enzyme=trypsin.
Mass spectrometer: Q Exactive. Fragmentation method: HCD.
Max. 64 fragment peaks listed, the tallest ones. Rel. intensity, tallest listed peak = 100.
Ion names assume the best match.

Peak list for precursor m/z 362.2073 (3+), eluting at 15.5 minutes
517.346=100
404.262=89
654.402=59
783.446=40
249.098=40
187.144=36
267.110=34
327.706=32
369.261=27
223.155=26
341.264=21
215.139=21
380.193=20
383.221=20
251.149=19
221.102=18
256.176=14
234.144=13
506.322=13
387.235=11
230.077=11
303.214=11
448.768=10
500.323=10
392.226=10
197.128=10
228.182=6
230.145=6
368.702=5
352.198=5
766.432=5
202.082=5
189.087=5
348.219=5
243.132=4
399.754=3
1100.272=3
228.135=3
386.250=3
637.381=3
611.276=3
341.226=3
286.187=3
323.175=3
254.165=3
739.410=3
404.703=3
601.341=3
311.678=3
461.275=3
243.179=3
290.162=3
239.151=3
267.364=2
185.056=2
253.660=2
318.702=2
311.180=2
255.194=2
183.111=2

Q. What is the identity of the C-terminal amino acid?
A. R, that is, arginine.

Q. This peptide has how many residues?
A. The peptide is 9 residues long.

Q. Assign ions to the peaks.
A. 303.214 -> y2, 404.262 -> y3, 517.346 -> y4, 654.402 -> y5, 327.706 -> y5 2+, 783.446 -> y6, 392.226 -> y6 2+, 448.768 -> y7 2+, 189.087 -> b2, 286.187 -> y2-NH3, 386.250 -> y3-H2O, 387.235 -> y3-NH3, 500.323 -> y4-NH3, 637.381 -> y5-NH3, 318.702 -> y5-H2O 2+, 383.221 -> y6-H2O 2+, 187.144 -> internal TI-CO, 197.128 -> internal TI-H2O, 215.139 -> internal TI, 223.155 -> internal HI-CO, 243.132 -> internal IE, 249.098 -> internal EH-H2O, 251.149 -> internal HI, 267.110 -> internal EH, 352.198 -> internal HIT, 380.193 -> internal IEH

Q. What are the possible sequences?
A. STIEHITKR
How sure: 0.99

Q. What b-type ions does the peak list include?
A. b2.